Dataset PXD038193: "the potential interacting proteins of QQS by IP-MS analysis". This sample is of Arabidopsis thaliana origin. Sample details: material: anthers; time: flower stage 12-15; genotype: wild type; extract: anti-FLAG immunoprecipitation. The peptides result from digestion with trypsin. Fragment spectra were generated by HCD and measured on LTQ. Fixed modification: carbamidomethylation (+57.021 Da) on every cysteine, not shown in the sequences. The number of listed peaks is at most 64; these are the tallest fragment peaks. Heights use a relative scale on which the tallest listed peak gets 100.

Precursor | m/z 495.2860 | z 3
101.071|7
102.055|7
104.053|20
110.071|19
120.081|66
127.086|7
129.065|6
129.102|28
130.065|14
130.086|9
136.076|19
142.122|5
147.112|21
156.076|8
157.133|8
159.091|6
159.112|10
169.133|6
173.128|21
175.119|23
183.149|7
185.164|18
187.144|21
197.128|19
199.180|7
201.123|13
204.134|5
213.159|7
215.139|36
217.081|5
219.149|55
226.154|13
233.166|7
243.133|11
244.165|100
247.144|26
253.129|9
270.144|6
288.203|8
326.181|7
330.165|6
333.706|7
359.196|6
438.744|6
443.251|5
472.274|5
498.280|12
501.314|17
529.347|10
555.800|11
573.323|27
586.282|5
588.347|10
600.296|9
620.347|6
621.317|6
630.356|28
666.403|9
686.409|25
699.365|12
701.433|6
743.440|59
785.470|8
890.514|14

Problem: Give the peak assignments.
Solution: 244.165 y2 | 215.139 b2 | 129.102 y1-H2O | 573.323 y5 | 686.409 y6 | 187.144 a2 | 147.112 y1 | 197.128 b2-H2O | 226.154 y2-H2O | 699.365 b7 | 130.086 y1-NH3 | 600.296 b6 | 785.470 y7 | 102.055 Imm-E | 101.071 Imm-Q | 330.165 int. TLD | 359.196 y3 | 472.274 y4 | 443.251 int. LTLD

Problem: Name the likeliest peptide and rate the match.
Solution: ITEQAGVVLTLDPK
Confidence: firm, 99%

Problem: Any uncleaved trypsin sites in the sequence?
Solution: No site was missed.

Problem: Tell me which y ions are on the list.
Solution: y1, y2, y3, y4, y5, y6 and y7.

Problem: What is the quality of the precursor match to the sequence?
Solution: Since the calculated m/z is 495.2837, the error works out to +4.6 ppm.

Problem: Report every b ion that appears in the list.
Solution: b2, b6 and b7.